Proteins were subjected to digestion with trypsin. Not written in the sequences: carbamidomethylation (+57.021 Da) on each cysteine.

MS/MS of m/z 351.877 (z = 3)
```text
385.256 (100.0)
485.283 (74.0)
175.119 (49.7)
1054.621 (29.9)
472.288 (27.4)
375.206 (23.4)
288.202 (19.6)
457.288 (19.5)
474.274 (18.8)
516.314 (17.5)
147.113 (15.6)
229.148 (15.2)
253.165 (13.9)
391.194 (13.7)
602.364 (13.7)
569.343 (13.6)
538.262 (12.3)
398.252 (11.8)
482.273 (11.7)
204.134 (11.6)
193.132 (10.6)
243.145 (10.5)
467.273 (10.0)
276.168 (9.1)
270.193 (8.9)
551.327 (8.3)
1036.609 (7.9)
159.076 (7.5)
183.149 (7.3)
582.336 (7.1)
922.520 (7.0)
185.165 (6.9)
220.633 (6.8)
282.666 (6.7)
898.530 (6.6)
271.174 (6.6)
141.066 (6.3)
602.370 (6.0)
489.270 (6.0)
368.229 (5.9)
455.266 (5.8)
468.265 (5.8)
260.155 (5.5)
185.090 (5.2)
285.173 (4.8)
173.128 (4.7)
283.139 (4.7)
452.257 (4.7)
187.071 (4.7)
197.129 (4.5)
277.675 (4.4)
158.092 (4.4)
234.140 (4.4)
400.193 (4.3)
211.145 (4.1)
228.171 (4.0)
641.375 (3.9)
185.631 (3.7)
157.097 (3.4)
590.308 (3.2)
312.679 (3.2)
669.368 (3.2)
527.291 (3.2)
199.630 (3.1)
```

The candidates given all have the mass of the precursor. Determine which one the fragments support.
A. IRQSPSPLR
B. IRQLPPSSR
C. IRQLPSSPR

Choice A (IRQSPSPLR).

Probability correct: 0.99
Interpreted peaks: 157.097 = int SP-CO, 158.092 = y1-NH3, 175.119 = y1, 183.149 = int PL-CO, 185.090 = int SP, 193.132 = y3 2+, 199.630 = b3 2+, 211.145 = int PL, 234.140 = b4-H2O 2+, 243.145 = b4 2+, 253.165 = b2-NH3, 270.193 = b2, 271.174 = y2-NH3, 276.168 = y5-H2O 2+, 282.666 = b5-H2O 2+, 285.173 = y5 2+, 288.202 = y2, 368.229 = y3-NH3, 385.256 = y3, 398.252 = b3, 455.266 = y4-NH3, 457.288 = a4, 467.273 = b4-H2O, 472.288 = y4, 485.283 = b4, 551.327 = y5-H2O, 569.343 = y5, 582.336 = b5, 641.375 = a6, 669.368 = b6, 922.520 = y8-H2O